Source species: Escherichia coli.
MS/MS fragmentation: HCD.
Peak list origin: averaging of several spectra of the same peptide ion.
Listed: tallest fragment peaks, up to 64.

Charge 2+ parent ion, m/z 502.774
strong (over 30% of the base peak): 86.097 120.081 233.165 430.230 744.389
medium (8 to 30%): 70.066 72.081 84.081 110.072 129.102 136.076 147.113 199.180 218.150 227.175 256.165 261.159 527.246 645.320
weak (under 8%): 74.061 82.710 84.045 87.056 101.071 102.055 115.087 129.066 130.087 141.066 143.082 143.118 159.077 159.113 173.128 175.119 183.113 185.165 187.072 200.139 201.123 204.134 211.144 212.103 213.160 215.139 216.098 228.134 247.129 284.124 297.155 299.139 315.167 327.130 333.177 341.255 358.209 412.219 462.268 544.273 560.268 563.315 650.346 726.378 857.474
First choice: FIVTNPN(+0.98)AK
Match probability: 99%
Modifications: deamidation on N7 | Calculated monoisotopic mass: 1003.5338 Da | Protein match: Iron-sulfur cluster insertion protein ErpA (erpA, P0ACC3) | Position in protein: 95-103 | Protein's organism: Escherichia coli | Residues the ladder does not order: none
Explained peaks: y(1) 147.113, y(2) 218.150, y(3) 333.177, y(4) 430.230, y(5) 544.273, y(6) 645.320, y(7) 744.389, y(8) 857.474, b(2) 261.159, y(1)-H2O 129.102, y(1)-NH3 130.087, y(2)-H2O 200.139, y(2)-NH3 201.123, y(3)-H2O 315.167, y(4)-H2O 412.219, y(5)-NH3 527.246, y(7)-H2O 726.378, a(2) 233.165, internal-N(+0.98)A-CO 159.077, internal-IV-CO 185.165, internal-N(+0.98)A 187.072, internal-NP 212.103, internal-IV 213.160, internal-TN 216.098, internal-PN(+0.98)A 284.124, internal-NPN(+0.98) 327.130, imm(P) 70.066, imm(V) 72.081, imm(T) 74.061, imm(K-NH3) 84.081, imm(L/I) 86.097, imm(N) 87.056, imm(F) 120.081